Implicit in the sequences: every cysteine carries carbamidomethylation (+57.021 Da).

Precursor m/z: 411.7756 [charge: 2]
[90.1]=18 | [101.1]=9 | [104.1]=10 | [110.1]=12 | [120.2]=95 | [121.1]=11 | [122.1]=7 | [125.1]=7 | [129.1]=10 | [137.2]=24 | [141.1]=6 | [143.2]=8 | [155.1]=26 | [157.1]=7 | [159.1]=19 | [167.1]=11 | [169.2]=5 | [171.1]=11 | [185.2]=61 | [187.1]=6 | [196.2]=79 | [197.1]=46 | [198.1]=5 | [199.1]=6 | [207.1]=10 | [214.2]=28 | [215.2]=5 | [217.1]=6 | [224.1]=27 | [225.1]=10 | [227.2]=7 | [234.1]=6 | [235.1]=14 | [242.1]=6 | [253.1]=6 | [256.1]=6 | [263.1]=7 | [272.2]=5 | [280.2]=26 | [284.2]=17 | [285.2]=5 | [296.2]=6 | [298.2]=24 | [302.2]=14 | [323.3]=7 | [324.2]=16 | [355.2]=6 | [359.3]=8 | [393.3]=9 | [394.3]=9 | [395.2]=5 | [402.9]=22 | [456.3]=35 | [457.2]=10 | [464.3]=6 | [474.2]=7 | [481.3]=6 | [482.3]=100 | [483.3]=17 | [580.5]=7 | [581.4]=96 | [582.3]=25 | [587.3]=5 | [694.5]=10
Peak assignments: 185.2: y1 +R(+10), 298.2: y2 +L, 482.3: y4 +AL, 581.4: y5 +V, 694.5: y6 +L, 242.1: b2 +QL, 167.1: y1-18, 280.2: y2-18, 393.3: y3-18, 464.3: y4-18, 224.1: b2-18, 323.3: b3-18, 324.2: b3-17, 101.1: a1, 214.2: a2, 402.9: precursor-18(2+), 483.3: y4 isotope, 582.3: y5 isotope
Assignment: QLVALLR(+10)
Posterior probability: 98%
Mods: a heavy SILAC label on R7 | Molecular formula: C31[13C]6H69N7[15N]4O9 | Intensity explained: 44% | Bond coverage: 5 of 6 | Precursor neutral mass: 821.537 Da | Stretches of unproven order: A4-L5

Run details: The biological material was derived from Homo sapiens. Source instrument: Orbitrap Fusion. Fragment m/z values are accurate only to about 0.5.